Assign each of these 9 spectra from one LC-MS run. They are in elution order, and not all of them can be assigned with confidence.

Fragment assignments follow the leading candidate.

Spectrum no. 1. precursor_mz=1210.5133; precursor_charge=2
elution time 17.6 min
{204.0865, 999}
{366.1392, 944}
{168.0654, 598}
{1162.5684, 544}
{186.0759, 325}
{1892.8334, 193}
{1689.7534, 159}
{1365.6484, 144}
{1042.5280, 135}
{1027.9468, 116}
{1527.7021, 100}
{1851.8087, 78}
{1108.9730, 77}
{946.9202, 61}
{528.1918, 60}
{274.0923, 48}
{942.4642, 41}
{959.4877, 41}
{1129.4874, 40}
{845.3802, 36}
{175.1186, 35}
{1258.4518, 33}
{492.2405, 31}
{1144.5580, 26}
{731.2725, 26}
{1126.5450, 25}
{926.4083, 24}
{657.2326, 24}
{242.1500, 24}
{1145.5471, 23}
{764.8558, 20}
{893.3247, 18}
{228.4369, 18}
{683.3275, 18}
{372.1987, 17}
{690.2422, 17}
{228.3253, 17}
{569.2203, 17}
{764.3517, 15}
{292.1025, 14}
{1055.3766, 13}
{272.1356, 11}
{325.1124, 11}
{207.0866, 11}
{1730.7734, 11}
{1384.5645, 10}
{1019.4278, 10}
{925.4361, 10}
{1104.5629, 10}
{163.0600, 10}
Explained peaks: 175.1186 y(1) +R; 242.1500 b(2) +LQ; 272.1356 y(2)-NH3; 168.0654 HexNAc-2H2O oxonium; 186.0759 HexNAc-H2O oxonium; 204.0865 HexNAc oxonium; 366.1392 HexHexNAc oxonium; 528.1918 Hex2HexNAc oxonium; 683.3275 Y2 2+; 764.3517 Y3 2+; 845.3802 Y4 2+; 926.4083 Y5 2+; 959.4877 Y0; 1162.5684 Y1; 1365.6484 Y2; 1527.7021 Y3; 1689.7534 Y4; 1851.8087 Y5; 764.8558 Y3 2+ isotope
Best hit: LQLSNDNR carrying about 1461 Da of N-glycan of unsettled composition
Certainty: 90%
Neutral mass: 2419.012 Da

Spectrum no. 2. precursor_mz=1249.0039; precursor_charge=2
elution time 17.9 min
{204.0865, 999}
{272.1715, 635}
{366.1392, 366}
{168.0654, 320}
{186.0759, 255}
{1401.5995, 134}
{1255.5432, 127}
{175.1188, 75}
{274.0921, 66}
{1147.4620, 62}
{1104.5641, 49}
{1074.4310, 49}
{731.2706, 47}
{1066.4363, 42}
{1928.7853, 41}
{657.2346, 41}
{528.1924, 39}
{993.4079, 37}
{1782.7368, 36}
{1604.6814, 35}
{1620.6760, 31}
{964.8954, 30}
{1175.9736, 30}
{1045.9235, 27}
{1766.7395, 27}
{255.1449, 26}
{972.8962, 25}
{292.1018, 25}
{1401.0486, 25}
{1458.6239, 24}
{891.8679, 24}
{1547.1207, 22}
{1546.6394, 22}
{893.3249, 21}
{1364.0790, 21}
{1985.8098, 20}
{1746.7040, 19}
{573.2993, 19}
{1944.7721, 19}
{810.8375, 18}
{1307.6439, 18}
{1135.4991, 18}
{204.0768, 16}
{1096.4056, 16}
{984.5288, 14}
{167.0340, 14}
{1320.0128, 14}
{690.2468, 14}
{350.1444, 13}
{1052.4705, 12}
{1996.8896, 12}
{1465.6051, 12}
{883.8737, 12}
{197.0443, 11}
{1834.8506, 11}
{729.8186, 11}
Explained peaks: 175.1188 y(1) +R; 272.1715 y(2) +P; 573.2993 y(5) +SVD; 255.1449 y(2)-NH3; 168.0654 HexNAc-2H2O oxonium; 186.0759 HexNAc-H2O oxonium; 204.0865 HexNAc oxonium; 366.1392 HexHexNAc oxonium; 528.1924 Hex2HexNAc oxonium; 729.8186 Y2 2+; 810.8375 Y3 2+; 891.8679 Y4 2+; 972.8962 Y5 2+; 1052.4705 Y0; 1255.5432 Y1; 1401.5995 Y1+Fuc; 1458.6239 Y2; 1604.6814 Y2+Fuc; 1620.6760 Y3; 1782.7368 Y4; 1944.7721 Y5
Best hit: SYNDSVDPR carrying about 1445 Da of N-glycan of unsettled composition
Certainty: 90%
Neutral mass: 2495.993 Da

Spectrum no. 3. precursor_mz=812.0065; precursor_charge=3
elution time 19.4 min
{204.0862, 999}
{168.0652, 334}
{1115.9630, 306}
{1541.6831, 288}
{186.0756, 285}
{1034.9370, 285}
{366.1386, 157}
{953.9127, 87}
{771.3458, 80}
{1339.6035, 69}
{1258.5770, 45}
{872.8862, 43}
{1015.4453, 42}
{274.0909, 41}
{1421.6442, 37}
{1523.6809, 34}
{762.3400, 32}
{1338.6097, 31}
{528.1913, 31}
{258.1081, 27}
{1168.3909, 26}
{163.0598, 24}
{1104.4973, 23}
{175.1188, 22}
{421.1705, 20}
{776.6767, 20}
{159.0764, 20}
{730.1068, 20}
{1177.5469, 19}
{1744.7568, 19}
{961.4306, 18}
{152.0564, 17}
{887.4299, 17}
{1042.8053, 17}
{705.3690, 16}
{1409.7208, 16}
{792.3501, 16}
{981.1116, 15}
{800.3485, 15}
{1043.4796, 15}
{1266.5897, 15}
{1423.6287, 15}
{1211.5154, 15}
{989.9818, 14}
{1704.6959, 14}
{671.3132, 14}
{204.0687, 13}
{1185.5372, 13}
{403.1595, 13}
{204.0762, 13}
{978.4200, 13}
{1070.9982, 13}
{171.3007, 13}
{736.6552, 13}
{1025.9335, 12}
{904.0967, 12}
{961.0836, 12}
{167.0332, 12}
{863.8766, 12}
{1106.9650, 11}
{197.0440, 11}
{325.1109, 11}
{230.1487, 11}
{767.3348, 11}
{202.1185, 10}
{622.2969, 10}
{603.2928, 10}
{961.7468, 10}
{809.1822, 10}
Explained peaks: 175.1188 y(1) +R; 258.1081 b(2) +EQ; 421.1705 b(3) +Y; 671.3132 b(5) +IH; 800.3485 b(6) +E; 403.1595 b(3)-H2O; 168.0652 HexNAc-2H2O oxonium; 186.0756 HexNAc-H2O oxonium; 204.0862 HexNAc oxonium; 366.1386 HexHexNAc oxonium; 528.1913 Hex2HexNAc oxonium; 771.3458 Y1 2+; 872.8862 Y2 2+; 953.9127 Y3 2+; 1034.9370 Y4 2+; 1115.9630 Y5 2+; 1338.6097 Y0; 1541.6831 Y1; 1744.7568 Y2
Best hit: EQYIHEN[+1095.3966]YSR
Certainty: 90%
Backbone bonds with an ion: 5 of 9
Neutral mass: 2432.998 Da

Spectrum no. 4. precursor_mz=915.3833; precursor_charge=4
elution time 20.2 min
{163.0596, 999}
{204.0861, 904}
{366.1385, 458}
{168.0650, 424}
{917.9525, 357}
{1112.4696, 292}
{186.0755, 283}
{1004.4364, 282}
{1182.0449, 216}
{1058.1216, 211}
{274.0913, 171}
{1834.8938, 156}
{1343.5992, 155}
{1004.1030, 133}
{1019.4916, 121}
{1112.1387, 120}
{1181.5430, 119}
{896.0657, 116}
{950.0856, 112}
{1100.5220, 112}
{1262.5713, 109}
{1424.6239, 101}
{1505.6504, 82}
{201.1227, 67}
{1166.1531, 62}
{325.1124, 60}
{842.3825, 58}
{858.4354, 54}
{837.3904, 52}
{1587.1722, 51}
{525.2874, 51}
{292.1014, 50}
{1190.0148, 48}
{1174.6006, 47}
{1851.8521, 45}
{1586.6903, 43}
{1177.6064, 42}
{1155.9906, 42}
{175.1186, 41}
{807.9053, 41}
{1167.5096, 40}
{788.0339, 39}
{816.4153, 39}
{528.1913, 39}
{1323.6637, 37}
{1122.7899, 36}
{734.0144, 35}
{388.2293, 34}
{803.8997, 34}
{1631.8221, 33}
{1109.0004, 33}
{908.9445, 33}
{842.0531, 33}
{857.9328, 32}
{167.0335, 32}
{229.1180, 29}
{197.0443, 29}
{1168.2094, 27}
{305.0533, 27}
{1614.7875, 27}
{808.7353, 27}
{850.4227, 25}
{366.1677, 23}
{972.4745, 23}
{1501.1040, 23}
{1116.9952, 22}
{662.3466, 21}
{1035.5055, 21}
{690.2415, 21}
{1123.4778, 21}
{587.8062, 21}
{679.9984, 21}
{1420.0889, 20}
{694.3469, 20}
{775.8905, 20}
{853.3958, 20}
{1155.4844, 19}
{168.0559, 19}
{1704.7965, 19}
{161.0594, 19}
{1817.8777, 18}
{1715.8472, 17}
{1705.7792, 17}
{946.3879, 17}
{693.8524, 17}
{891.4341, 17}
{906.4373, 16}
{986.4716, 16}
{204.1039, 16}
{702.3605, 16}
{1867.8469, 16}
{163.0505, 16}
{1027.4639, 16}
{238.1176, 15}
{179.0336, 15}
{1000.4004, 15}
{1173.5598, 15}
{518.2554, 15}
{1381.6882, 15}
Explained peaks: 175.1186 y(1) +R; 388.2293 y(3) +NV; 525.2874 y(4) +H; 662.3466 y(5) +H; 850.4227 y(7) +ST; 1035.5055 y(9) +AN; 518.2554 y(9) 2+; 702.3605 y(13) 2+; 229.1180 b(2) +DL; 693.8524 y(13)-NH3 2+; 201.1227 a(2); 168.0650 HexNAc-2H2O oxonium; 186.0755 HexNAc-H2O oxonium; 204.0861 HexNAc oxonium; 366.1385 HexHexNAc oxonium; 528.1913 Hex2HexNAc oxonium; 679.9984 Y2 3+; 734.0144 Y3 3+; 788.0339 Y4 3+; 816.4153 Y0 2+; 842.0531 Y5 3+; 917.9525 Y1 2+; 1019.4916 Y2 2+; 1100.5220 Y3 2+; 1181.5430 Y4 2+; 1262.5713 Y5 2+; 1631.8221 Y0; 1834.8938 Y1; 842.3825 Y5 3+ isotope; 1182.0449 Y4 2+ isotope
Best hit: DLGPTLANSTHHNVR plus an N-glycan near 2027 Da; its composition is open
Certainty: 90%
Neutral mass: 3657.504 Da

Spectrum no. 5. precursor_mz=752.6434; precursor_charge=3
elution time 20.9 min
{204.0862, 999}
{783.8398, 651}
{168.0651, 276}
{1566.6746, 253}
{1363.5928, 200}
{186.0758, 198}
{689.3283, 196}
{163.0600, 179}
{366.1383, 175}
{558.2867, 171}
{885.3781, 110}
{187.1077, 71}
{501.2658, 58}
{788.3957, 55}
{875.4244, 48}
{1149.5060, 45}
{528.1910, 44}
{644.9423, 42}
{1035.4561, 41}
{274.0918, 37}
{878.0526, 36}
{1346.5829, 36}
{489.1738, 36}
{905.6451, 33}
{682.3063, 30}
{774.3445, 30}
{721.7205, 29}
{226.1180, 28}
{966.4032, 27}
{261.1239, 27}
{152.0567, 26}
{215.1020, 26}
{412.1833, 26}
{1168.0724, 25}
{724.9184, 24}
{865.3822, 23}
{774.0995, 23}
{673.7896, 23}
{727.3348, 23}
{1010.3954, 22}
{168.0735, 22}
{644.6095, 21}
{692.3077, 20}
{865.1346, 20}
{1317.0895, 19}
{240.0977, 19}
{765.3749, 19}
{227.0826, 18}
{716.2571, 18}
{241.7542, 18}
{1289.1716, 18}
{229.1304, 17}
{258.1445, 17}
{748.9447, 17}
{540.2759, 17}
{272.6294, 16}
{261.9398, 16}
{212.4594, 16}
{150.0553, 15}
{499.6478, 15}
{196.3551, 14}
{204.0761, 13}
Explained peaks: 501.2658 y(4); 558.2867 y(5) +G; 689.3283 y(6) +M; 788.3957 y(7) +V; 875.4244 y(8) +S; 1035.4561 y(9) +C[+57.0215]; 1149.5060 y(10) +N; 215.1020 b(2) +DV; 489.1738 b(4) +NC[+57.0215]; 258.1445 y(2)-H2O; 540.2759 y(5)-H2O; 187.1077 a(2); 168.0651 HexNAc-2H2O oxonium; 186.0758 HexNAc-H2O oxonium; 204.0862 HexNAc oxonium; 366.1383 HexHexNAc oxonium; 528.1910 Hex2HexNAc oxonium; 644.6095 Y3 3+; 682.3063 Y0 2+; 783.8398 Y1 2+; 885.3781 Y2 2+; 966.4032 Y3 2+; 1363.5928 Y0; 1566.6746 Y1; 226.1180 internal-PQ; 412.1833 internal-GPQE; 644.9423 Y3 3+ isotope
Best hit: DVN[+892.3172]C[+57.0215]SVMGPQEK
Certainty: 90%
Backbone bonds with an ion: 7 of 11
Neutral mass: 2254.908 Da

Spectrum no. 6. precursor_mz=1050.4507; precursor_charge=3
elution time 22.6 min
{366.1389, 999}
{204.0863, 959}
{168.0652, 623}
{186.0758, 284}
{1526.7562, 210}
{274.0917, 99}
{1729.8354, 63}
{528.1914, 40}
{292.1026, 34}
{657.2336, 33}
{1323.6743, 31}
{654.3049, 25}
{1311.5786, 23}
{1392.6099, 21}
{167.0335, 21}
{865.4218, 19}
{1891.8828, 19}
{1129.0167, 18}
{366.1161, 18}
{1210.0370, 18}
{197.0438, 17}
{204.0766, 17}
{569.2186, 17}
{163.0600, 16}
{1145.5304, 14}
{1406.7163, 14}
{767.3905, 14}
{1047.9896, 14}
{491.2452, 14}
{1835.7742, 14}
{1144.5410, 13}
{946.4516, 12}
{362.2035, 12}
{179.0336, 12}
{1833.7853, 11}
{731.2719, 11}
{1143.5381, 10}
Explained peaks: 362.2035 y(3) +NTK; 491.2452 y(4) +E; 654.3049 y(5) +Y; 767.3905 y(6) +L; 168.0652 HexNAc-2H2O oxonium; 186.0758 HexNAc-H2O oxonium; 204.0863 HexNAc oxonium; 366.1389 HexHexNAc oxonium; 528.1914 Hex2HexNAc oxonium; 865.4218 Y2 2+; 946.4516 Y3 2+; 1323.6743 Y0; 1526.7562 Y1; 1729.8354 Y2; 1891.8828 Y3
Best hit: IVNETLYENTK, glycosylated (about 1826 Da of glycan, composition uncertain)
Certainty: 90%
Neutral mass: 3148.330 Da

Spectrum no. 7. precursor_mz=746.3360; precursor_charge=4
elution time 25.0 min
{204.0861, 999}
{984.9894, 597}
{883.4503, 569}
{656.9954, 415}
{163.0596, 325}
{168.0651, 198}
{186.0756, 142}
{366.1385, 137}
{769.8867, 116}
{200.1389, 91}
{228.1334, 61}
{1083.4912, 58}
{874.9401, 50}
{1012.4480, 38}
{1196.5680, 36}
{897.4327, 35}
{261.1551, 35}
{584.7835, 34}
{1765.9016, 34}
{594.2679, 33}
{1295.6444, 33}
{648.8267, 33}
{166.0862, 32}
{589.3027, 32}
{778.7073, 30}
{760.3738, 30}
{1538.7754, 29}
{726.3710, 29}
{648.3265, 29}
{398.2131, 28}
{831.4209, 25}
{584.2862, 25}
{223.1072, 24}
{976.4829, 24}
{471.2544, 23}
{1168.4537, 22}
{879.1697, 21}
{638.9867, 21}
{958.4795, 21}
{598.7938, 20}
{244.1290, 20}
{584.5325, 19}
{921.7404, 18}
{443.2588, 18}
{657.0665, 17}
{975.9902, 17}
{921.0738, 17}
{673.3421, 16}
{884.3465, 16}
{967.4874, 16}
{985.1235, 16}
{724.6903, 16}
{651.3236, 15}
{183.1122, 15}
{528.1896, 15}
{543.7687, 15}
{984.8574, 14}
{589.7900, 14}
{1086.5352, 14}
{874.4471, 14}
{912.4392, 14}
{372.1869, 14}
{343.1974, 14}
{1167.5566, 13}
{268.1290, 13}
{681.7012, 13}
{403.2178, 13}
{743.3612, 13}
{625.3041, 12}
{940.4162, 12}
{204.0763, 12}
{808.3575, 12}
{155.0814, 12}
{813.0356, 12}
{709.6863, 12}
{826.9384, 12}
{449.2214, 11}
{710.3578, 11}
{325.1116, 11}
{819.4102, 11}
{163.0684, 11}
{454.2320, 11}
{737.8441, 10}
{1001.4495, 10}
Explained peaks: 261.1551 y(2) +NK; 398.2131 y(3) +H; 673.3421 y(6) +GAF; 760.3738 y(7) +S; 897.4327 y(8) +H; 449.2214 y(8) 2+; 1012.4480 y(9) +D; 1083.4912 y(10) +A; 1196.5680 y(11) +L; 598.7938 y(11) 2+; 1295.6444 y(12) +V; 648.3265 y(12) 2+; 726.3710 y(14) 2+ +GV; 1538.7754 y(15) +S; 769.8867 y(15) 2+; 228.1334 b(2) +NI; 372.1869 b(4) +SG; 471.2544 b(5) +V; 244.1290 y(2)-NH3; 589.7900 y(11)-H2O 2+; 454.2320 b(5)-NH3; 200.1389 a(2); 443.2588 a(5); 168.0651 HexNAc-2H2O oxonium; 186.0756 HexNAc-H2O oxonium; 204.0861 HexNAc oxonium; 366.1385 HexHexNAc oxonium; 528.1896 Hex2HexNAc oxonium; 543.7687 Y2 4+; 584.2862 Y3 4+; 589.3027 Y0 3+; 656.9954 Y1 3+; 724.6903 Y2 3+; 778.7073 Y3 3+; 883.4503 Y0 2+; 984.9894 Y1 2+; 1086.5352 Y2 2+; 1167.5566 Y3 2+; 1765.9016 Y0; 343.1974 internal-SGVV; 584.5325 Y3 4+ isotope; 584.7835 Y3 4+ 2nd isotope; 648.8267 y(12) 2+ isotope
Best hit: N[+1216.4229]ISGVVLADHSGAFHNK
Certainty: 90%
Backbone bonds with an ion: 12 of 16
Neutral mass: 2981.315 Da

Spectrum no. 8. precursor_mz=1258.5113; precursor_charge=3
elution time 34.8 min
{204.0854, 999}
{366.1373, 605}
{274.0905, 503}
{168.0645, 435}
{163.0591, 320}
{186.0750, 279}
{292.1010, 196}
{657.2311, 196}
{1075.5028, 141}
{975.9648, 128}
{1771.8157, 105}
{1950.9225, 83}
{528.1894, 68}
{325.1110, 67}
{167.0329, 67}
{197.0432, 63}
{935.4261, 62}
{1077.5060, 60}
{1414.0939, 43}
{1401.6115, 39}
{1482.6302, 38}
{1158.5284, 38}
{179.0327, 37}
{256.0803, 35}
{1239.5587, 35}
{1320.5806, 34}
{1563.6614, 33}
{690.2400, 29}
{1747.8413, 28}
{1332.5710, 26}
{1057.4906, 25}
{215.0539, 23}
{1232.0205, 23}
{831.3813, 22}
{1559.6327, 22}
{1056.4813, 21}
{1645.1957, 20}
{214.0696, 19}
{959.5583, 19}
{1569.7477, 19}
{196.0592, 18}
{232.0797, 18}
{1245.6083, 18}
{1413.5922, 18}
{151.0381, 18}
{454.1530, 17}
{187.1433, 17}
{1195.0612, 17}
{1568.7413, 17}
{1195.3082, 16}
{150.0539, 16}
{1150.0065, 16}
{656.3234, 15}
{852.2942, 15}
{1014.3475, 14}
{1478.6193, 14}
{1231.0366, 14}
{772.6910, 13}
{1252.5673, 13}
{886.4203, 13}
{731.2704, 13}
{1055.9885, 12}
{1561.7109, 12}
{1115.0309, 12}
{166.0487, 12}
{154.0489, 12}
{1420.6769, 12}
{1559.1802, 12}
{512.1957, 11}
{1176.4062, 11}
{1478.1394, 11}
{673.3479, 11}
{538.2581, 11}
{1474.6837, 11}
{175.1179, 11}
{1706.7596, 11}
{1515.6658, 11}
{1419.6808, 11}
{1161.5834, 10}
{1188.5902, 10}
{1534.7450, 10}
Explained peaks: no ion series assigned
Best hit: unassigned
Neutral mass: 3772.512 Da

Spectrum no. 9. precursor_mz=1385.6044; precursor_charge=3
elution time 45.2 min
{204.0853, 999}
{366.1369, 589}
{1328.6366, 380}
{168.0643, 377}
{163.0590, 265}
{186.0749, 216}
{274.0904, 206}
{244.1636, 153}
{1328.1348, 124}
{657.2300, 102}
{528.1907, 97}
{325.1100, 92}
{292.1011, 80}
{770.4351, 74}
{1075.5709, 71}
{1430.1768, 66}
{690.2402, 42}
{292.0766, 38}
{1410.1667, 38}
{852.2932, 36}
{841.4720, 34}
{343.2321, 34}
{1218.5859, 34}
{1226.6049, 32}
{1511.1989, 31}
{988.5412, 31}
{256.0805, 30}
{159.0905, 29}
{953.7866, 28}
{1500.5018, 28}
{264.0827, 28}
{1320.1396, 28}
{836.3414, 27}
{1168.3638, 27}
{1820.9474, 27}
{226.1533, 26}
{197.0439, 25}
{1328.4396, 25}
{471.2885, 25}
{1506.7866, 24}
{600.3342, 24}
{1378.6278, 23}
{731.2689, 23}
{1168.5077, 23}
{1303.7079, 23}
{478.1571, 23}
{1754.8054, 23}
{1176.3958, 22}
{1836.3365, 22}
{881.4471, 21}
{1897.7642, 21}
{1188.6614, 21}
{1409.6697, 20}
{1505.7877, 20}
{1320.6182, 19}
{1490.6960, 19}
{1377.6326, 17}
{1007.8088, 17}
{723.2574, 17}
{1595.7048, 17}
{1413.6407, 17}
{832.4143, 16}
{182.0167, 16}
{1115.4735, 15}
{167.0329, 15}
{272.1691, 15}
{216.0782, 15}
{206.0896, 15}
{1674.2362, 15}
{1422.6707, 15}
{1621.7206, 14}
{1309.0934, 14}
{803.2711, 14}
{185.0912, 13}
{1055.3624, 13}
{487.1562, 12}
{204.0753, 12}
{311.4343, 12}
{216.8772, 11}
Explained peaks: 244.1636 y(2) +PK; 343.2321 y(3) +V; 471.2885 y(4) +Q; 600.3342 y(5) +E; 770.4351 y(7) +GL; 841.4720 y(8) +A; 988.5412 y(9) +F; 1075.5709 y(10) +S; 1188.6614 y(11) +L; 292.0766 b(2) +C[+57.0215]M; 478.1571 b(3) +W; 723.2574 b(6) +SSA; 836.3414 b(7) +L; 1377.6326 b(12); 226.1533 y(2)-H2O; 264.0827 a(2); 168.0643 HexNAc-2H2O oxonium; 186.0749 HexNAc-H2O oxonium; 204.0853 HexNAc oxonium; 366.1369 HexHexNAc oxonium; 528.1907 Hex2HexNAc oxonium; 1226.6049 Y0 2+; 1328.1348 Y1 2+; 159.0905 W immonium; 1328.6366 Y1 2+ isotope; 1378.6278 b(12) isotope
Best hit: C[+57.0215]MWSSALNSLNLSFAGLEQVPK plus an N-glycan near 1703 Da; its composition is open
Certainty: 90%
Neutral mass: 4153.791 Da

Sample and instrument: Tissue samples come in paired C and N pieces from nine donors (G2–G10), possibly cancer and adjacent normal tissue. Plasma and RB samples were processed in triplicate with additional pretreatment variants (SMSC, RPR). The protein sample was treated with trypsin for digestion. The peptide ions were fragmented by HCD.